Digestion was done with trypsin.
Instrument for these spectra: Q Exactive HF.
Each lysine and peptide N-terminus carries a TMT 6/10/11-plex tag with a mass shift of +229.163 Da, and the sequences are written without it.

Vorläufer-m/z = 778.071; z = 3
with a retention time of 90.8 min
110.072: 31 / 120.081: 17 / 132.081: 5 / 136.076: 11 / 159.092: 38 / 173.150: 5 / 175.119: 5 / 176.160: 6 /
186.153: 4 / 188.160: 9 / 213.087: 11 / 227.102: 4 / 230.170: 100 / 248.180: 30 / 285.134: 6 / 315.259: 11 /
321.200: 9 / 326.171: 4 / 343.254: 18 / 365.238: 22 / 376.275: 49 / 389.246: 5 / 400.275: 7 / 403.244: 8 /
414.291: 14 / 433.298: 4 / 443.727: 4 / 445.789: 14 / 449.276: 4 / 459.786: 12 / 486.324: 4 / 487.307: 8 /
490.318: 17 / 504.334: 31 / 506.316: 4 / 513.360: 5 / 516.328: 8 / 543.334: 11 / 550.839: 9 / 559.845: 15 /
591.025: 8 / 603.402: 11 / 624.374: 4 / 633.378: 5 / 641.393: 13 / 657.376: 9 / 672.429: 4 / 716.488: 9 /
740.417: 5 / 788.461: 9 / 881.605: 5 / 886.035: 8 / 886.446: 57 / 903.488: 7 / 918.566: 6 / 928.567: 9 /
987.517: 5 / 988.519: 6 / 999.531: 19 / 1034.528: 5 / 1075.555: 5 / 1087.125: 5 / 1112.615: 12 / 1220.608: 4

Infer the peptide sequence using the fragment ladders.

The neutral mass is 2331.191 Da for the 3+ precursor at m/z 778.071.

Reading from the C-terminal end, the y series starts at water plus a proton (19.018):
y1 376.275: +357.257 = K(+229.16)
y2 504.334: +128.059 = Q
y3 641.393: +137.059 = H
y4 788.461: +147.068 = F
y5 903.488: +115.027 = D
y6 1034.528: +131.040 = M
y7 1220.608: +186.080 = W
Subtracting the last y ion from MH+: 1111.59 = an open gap

With a proton (1.007) as the starting point, the b ladder from the N-terminus reads:
b1 343.254: +342.247 = L/I with the terminal +229.16
b2 414.291: +71.037 = A
b3 543.334: +129.043 = E
b4 657.376: +114.042 = N
b6 886.446: +229.070 = maybe D + N; order not shown
b7 999.531: +113.085 = L/I
b8 1112.615: +113.084 = L/I

So far the sequence reads LAEN<229.070>LLWMDFHQK, with masses in place of the unread parts. Read L as L or I.

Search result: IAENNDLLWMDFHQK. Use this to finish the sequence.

The gap of 229.070 is ND, calculated 229.070.
The whole peptide comes to 2331.209 Da, against 2331.191 measured.

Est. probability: 99%
Marked peaks:
* 110.072 = imm(H)
* 120.081 = imm(F)
* 159.092 = imm(W)
* 230.170 = cleaved tag
* 285.134 = int(FH)
* 315.259 = a1
* 321.200 = y3++
* 343.254 = b1
* 376.275 = y1
* 414.291 = b2
* 486.324 = y2-H2O
* 487.307 = y2-NH3
* 504.334 = y2
* 543.334 = b3
* 641.393 = y3
* 657.376 = b4
* 788.461 = y4
* 886.446 = b6
* 903.488 = y5
* 999.531 = b7
* 1034.528 = y6
* 1112.615 = b8
* 1220.608 = y7